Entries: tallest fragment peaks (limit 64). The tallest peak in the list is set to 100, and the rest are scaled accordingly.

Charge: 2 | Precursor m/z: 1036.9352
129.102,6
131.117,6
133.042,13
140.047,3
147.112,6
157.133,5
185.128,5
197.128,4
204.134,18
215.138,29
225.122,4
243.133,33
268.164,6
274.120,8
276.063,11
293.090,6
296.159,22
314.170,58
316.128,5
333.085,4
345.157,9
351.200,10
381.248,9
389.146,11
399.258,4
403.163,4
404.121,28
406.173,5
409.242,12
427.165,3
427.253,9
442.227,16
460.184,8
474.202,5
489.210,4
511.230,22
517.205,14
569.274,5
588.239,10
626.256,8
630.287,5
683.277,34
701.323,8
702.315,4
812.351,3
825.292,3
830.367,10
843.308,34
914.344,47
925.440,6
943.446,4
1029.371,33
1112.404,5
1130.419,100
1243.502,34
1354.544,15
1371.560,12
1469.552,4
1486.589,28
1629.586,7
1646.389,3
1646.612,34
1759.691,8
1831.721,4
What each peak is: 147.112 -> y1; 204.134 -> y2; 351.200 -> y3; 511.230 -> y4; 626.256 -> y5; 683.277 -> y6; 843.308 -> y7; 914.344 -> y8; 1029.371 -> y9; 1130.419 -> y10; 1243.502 -> y11; 1371.560 -> y12; 1486.589 -> y13; 1646.612 -> y14; 1759.691 -> y15; 243.133 -> b2; 314.170 -> b3; 427.253 -> b4; 702.315 -> b6; 830.367 -> b7; 943.446 -> b8; 129.102 -> y1-H2O; 825.292 -> y7-H2O; 1112.404 -> y10-H2O; 1354.544 -> y12-NH3; 1469.552 -> y13-NH3; 1629.586 -> y14-NH3; 225.122 -> b2-H2O; 296.159 -> b3-H2O; 409.242 -> b4-H2O; 569.274 -> b5-H2O; 812.351 -> b7-H2O; 925.440 -> b8-H2O; 215.138 -> a2; 399.258 -> a4; 157.133 -> internal-IA-CO; 185.128 -> internal-IA; 274.120 -> internal-LC[+57.0215]; 276.063 -> internal-C[+57.0215]D; 333.085 -> internal-C[+57.0215]GD; 345.157 -> internal-ALC[+57.0215]; 389.146 -> internal-LC[+57.0215]D; 404.121 -> internal-C[+57.0215]DQ; 460.184 -> internal-ALC[+57.0215]D; 517.205 -> internal-LC[+57.0215]DQ; 133.042 -> C(cam) immonium
Proposed peptides: {"EIALC[+57.0215]DQITDAC[+57.0215]GDC[+57.0215]FGK": "secure"}
Molecular formula: C84H133N23O32S3
Monoisotopic mass: 2071.8649 Da
Mass error: -4.4 ppm
Intensity explained: 88%
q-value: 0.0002
Specificity: one end was not made by the enzyme
Residues the ladder does not order: E1-I2

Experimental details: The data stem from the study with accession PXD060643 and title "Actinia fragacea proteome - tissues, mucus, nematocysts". The sample was prepared from Actinia fragacea. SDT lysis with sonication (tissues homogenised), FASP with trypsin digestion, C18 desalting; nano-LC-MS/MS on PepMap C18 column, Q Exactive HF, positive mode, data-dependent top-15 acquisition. Sample conditions: extract: SDT buffer protein extract, trypsin digest. The enzyme used for digestion was trypsin. The spectra were recorded on Q Exactive HF.